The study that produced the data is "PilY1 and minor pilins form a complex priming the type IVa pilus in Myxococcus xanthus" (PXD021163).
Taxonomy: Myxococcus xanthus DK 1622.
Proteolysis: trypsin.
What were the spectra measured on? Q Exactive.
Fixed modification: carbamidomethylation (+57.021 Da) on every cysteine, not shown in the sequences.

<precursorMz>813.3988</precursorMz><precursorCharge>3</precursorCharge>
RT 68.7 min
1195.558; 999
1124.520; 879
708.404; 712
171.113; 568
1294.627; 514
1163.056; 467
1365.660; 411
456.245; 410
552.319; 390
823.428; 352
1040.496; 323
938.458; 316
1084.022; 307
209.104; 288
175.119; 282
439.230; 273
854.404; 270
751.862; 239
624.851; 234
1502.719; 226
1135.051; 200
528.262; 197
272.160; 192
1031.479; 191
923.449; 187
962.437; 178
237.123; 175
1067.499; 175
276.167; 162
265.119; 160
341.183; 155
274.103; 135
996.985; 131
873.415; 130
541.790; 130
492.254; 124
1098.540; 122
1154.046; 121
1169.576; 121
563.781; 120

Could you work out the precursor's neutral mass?
Result 2437.175 Da; calc: (m/z − 1.00728) × 3.

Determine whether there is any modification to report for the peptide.
No, none to report.

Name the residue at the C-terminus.
It is arginine (R).

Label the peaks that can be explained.
175.119 y1 +R | 276.167 y2 +T | 439.230 y3 +Y | 552.319 y4 +L | 708.404 y6 +GV | 823.428 y7 +D | 938.458 y8 +D | 1067.499 y9 +E | 1124.520 y10 +G | 1195.558 y11 +A | 1294.627 y12 +V | 1365.660 y13 +A | 1502.719 y14 +H | 751.862 y14 2+ | 923.449 y17 2+ +TLE | 996.985 y18 2+ +F | 1040.496 y19 2+ +S | 1084.022 y20 2+ +S | 1163.056 y22 2+ +GT | 171.113 b2 +IG | 272.160 b3 +T | 1154.046 y22-H2O 2+ | 341.183 b4-H2O | 528.262 b10-H2O 2+ | 563.781 b11-H2O 2+ | 209.104 int HA | 237.123 int YT-CO | 265.119 int YT

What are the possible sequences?
#1 IGTSSFTLEHAVAGEDDGVLYTR 99%

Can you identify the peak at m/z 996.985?
The ion observed at m/z 996.985 is y18 2+. It represents the last 18 residues (FTLEHAVAGEDDGVLYTR), charge 2+.

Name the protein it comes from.
Thioesterase family protein (MXAN_7069, Q1CWP1), residues 96 to 118.